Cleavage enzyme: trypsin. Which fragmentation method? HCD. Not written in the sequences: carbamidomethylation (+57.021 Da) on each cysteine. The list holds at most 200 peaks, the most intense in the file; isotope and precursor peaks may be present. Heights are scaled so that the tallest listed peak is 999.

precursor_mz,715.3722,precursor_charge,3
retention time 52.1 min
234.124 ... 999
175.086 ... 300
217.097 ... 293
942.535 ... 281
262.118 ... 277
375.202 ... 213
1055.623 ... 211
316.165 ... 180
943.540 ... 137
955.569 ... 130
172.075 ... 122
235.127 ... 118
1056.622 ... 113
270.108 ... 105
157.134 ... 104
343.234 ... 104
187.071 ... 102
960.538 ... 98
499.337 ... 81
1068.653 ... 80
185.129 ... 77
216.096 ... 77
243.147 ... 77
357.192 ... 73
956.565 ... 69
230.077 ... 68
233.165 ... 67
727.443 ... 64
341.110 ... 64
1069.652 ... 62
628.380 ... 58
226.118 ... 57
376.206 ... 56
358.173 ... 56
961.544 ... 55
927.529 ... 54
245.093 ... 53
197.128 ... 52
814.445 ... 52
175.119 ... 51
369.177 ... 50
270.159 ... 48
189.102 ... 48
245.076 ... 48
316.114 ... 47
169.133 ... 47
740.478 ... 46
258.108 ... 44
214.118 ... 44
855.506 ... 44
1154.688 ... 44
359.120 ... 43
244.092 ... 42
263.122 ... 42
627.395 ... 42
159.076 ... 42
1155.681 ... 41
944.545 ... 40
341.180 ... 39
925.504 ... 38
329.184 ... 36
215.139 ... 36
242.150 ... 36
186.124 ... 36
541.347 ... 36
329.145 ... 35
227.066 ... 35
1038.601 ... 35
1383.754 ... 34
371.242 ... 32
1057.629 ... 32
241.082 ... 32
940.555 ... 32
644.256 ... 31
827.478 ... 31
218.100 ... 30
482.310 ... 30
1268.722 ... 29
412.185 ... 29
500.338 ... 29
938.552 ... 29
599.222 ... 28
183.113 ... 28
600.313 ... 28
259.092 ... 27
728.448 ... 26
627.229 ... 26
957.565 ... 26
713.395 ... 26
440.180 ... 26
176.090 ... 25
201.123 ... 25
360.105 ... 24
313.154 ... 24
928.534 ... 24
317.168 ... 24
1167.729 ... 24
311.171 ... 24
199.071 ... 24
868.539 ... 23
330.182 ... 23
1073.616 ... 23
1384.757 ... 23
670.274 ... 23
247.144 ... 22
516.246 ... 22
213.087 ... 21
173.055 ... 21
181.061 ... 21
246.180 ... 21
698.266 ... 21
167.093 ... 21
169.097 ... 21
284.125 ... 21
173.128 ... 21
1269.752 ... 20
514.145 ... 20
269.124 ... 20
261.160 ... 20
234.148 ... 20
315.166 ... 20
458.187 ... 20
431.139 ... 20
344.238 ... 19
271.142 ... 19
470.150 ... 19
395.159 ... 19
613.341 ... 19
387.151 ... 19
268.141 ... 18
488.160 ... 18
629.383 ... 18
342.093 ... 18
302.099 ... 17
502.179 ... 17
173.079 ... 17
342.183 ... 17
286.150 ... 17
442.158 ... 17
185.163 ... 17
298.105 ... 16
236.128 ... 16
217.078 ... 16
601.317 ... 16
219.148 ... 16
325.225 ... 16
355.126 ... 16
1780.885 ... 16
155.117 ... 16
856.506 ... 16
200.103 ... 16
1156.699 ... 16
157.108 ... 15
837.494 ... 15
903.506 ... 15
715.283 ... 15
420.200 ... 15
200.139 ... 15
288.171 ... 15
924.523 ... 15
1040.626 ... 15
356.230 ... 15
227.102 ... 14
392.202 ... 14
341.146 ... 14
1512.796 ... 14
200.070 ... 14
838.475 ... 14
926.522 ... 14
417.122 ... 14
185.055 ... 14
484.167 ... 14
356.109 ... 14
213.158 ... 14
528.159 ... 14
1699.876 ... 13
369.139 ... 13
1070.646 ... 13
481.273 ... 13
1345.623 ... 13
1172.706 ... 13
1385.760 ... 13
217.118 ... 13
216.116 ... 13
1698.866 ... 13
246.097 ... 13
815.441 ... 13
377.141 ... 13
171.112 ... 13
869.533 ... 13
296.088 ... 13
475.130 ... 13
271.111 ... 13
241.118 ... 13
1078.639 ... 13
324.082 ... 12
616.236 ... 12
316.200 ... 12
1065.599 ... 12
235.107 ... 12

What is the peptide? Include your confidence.
NFLAGEEDNVISQVERPVK
Reliability: 0.99
Next best: none in contention

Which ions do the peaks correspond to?
mz,ion
246.18,y2 +VK
343.23,y3 +P
499.34,y4 +R
628.38,y5 +E
727.44,y6 +V
855.51,y7 +Q
942.54,y8 +S
1055.62,y9 +I
1154.69,y10 +V
1268.72,y11 +N
1383.75,y12 +D
1512.80,y13 +E
1698.87,y15 +GE
262.12,b2 +NF
375.20,b3 +L
325.23,y3-H2O
482.31,y4-NH3
837.49,y7-H2O
838.48,y7-NH3
924.52,y8-H2O
925.50,y8-NH3
1038.60,y9-NH3
245.09,b2-NH3
357.19,b3-H2O
358.17,b3-NH3
234.12,a2
157.13,LA-CO internal
159.08,GE-CO internal
169.13,PV-CO internal
173.13,IS-CO internal
183.11,IS-H2O internal
185.13,LA internal
185.16,VI-CO internal
186.12,NV-CO internal
187.07,GE internal
197.13,PV internal
201.12,IS internal
213.16,VI internal
214.12,NV internal
216.10,SQ internal
227.07,ED-H2O internal
230.08,DN internal
233.17,FL-CO internal
241.08,EE-H2O internal
242.15,LAG internal
245.08,ED internal
258.11,AGE internal
259.09,EE internal
261.16,FL internal
268.14,ER-H2O internal
286.15,ER internal
298.11,GEE-H2O internal
311.17,ISQ-H2O internal
315.17,SQV internal
316.11,GEE internal
329.15,DNV internal
329.18,ISQ internal
341.11,EDN-H2O internal
359.12,EDN internal
387.15,AGEE internal
431.14,GEED internal
458.19,EDNV internal
488.16,EEDN internal
235.13,a2 iso1
236.13,a2 iso2
246.10,b2-NH3 iso1
263.12,b2 iso1
344.24,y3 iso1
376.21,b3 iso1
500.34,y4 iso1
629.38,y5 iso1
728.45,y6 iso1
856.51,y7 iso1
943.54,y8 iso1
944.55,y8 iso2
1056.62,y9 iso1
1057.63,y9 iso2
1155.68,y10 iso1
1384.76,y12 iso1
1385.76,y12 iso2
1699.88,y15 iso1